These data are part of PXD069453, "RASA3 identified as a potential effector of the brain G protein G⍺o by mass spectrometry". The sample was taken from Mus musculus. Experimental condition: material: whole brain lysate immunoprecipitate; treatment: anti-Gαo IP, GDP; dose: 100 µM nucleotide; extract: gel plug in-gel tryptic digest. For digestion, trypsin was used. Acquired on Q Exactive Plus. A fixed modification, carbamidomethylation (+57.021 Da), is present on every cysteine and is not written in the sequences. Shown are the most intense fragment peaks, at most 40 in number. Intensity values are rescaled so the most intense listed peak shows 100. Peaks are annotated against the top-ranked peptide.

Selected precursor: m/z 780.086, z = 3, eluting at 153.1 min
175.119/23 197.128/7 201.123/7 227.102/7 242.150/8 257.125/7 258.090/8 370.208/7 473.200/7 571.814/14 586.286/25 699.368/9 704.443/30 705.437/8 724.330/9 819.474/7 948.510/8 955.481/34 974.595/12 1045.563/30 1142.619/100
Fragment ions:
175.12,y1
201.12,b2
227.10,internal-PE
242.15,internal-IQ
257.13,internal-QQ
370.21,internal-IQQ
571.81,y10(2+)
586.29,b6
699.37,b7
704.44,y6
819.47,y7
948.51,y8
955.48,b9
1045.56,y9
1142.62,y10
Proposed peptide: ISGQEAIQQLQPPEDGLFLVR, 99%
Mods: none
Cleavages seen: 10 of 20
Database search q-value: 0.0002
Order not shown by the fragments: I1-S2, G3-A6, L10-Q11, G16-V20